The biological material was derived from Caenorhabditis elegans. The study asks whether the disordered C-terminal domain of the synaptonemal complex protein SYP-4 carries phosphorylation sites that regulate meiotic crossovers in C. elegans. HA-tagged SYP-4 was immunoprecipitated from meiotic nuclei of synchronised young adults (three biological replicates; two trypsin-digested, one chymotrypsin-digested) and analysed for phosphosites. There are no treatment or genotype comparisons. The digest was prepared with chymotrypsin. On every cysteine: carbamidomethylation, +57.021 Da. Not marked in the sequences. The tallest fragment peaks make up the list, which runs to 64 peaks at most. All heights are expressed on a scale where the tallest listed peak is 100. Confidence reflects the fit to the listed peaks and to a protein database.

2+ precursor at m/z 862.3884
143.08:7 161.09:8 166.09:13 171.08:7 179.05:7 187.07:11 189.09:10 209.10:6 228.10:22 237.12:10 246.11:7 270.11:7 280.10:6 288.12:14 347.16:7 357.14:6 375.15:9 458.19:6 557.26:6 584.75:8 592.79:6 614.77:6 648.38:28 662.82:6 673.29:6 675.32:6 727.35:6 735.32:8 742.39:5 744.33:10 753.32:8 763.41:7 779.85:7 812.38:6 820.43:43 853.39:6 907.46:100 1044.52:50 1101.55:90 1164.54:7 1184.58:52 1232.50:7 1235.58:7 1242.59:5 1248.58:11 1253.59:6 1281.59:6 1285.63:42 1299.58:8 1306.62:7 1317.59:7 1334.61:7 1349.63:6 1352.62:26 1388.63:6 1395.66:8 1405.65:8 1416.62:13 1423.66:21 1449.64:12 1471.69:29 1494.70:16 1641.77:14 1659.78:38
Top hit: STGETM(ox)GHSGDRLAAAF 0.99
Mass error: -0.5 ppm | Share of listed intensity explained: 79% | Backbone bonds with an ion: 15 of 16 | Source protein: Probable 3-ketoacyl-CoA thiolase (hadb-1, P34255) | Position in protein: 190-206 | Order taken from the database: S1-T2
Peak identities: 166.09 y1, 237.12 y2, 648.38 y6, 763.41 y7, 820.43 y8, 907.46 y9, 1044.52 y10, 1101.55 y11, 1248.58 y12, 1349.63 y13, 675.32 y13^2+, 189.09 b2, 246.11 b3, 375.15 b4, 1232.50 b12, 673.29 b13^2+, 1416.62 b14, 744.33 b15^2+, 779.85 b16^2+, 1184.58 y12-CH4SO, 1285.63 y13-CH4SO, 1471.69 y15-CH4SO, 171.08 b2-H2O, 228.10 b3-H2O, 357.14 b4-H2O, 458.19 b5-H2O, 753.32 b8-CH4SO, 1281.59 b13-CH4SO, 1352.62 b14-CH4SO, 1423.66 b15-CH4SO, 735.32 b15-H2O^2+, 1494.70 b16-CH4SO, 161.09 a2, 347.16 a4, 1388.63 a14, 853.39 precursor-H2O^2+, 143.08 AA internal, 187.07 GE internal, 270.11 TGE-H2O internal, 288.12 TGE internal